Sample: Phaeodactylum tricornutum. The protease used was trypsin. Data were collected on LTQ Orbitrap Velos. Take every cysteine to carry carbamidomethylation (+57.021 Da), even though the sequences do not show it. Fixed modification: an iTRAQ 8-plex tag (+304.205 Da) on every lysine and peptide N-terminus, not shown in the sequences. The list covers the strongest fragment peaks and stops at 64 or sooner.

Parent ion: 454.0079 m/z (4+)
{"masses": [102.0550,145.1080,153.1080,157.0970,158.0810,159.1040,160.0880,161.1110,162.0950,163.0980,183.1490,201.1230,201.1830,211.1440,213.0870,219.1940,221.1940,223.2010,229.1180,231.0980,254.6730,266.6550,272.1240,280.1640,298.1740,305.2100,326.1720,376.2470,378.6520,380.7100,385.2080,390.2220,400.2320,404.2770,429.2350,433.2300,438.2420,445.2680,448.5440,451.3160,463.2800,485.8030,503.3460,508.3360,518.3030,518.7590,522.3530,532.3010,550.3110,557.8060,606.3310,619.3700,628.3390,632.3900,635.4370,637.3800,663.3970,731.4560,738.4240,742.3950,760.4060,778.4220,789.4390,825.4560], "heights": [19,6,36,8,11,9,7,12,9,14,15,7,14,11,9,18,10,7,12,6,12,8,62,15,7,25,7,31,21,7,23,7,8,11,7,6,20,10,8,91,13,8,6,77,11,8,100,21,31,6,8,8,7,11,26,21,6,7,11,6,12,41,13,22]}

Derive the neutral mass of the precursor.
1812.002 Da, obtained as 4 × (m/z − 1.00728).

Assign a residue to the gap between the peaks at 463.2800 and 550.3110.
It works out to 87.0310, which fits serine (S) (residue mass 87.0320).

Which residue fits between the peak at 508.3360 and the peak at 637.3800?
A gap of 129.0440 fits glutamate (E), residue mass 129.0426.

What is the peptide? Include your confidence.
ASSIDPLSTEGK, confident, 99%

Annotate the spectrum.
Imm-E 102.0550 | y2²⁺ 254.6730 | internal PLS-H2O 280.1640 | internal PLS 298.1740 | tag ion 305.2100 | internal IDP 326.1720 | b1 376.2470 | b2-H2O 445.2680 | y1 451.3160 | b2 463.2800 | y2 508.3360 | y7²⁺ 518.3030 | b3-H2O 532.3010 | b3 550.3110 | y3-H2O 619.3700 | y3 637.3800 | b4 663.3970 | y4 738.4240 | b5-H2O 760.4060 | b5 778.4220 | y5 825.4560

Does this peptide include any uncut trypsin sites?
None present.